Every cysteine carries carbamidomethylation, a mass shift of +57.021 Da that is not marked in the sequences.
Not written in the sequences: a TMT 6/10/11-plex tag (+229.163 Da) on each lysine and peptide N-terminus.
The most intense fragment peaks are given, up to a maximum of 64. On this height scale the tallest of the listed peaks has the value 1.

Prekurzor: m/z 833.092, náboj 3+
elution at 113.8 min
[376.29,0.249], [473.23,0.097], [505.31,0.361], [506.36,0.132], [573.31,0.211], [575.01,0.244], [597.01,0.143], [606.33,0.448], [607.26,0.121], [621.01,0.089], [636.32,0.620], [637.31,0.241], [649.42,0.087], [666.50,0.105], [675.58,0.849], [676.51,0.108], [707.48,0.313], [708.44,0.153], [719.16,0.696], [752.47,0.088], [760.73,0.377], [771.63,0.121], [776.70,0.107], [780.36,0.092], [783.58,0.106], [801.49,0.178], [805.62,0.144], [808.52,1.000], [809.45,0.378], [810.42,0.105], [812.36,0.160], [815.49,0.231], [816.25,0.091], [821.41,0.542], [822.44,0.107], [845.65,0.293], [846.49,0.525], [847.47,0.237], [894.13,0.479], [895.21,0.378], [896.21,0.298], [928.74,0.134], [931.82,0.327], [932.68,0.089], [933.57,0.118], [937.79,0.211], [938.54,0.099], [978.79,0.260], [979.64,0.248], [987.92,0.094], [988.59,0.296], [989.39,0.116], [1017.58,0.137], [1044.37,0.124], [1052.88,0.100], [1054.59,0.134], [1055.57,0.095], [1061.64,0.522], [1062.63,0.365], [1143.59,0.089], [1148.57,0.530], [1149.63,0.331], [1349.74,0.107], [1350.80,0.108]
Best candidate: NEYPLSQSPNCGITTTEK
Confidence: confident
Next best: -
Modified residues: only the fixed ones
Calculated monoisotopic mass: 2496.2572 Da
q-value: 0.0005
From protein: Titin (Ttn, A2ASS6)
Taxon: Mus musculus
Precursor neutral mass: 2496.254 Da
Order not shown by the fragments: N1-E2, P4-L5, P9-C11, G12-I13
Peak annotations:
y1 376.29
b2 473.23
y2 505.31
y2 iso1 506.36
y3 606.33
y3 iso1 607.26
b3 636.32
b3 iso1 637.31
y10-18^2 666.50
y10^2 675.58
y4 707.48
y4 iso1 708.44
y11^2 719.16
b11^2 760.73
y5 808.52
y5 iso1 809.45
b13^2 845.65
b5 846.49
b5 iso1 847.47
y15^2 931.82
b6 933.57
b17^2 or b7 1061.64
b8 1148.57
b8 iso1 1149.63
y10 1349.74
y10 iso1 1350.80

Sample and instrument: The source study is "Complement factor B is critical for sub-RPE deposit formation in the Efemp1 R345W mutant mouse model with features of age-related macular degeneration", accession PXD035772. Species: Mus musculus. The sample was digested using trypsin. How were the spectra acquired? On Orbitrap Fusion Lumos, using CID. Expect fragment mass errors of up to 0.5 m/z.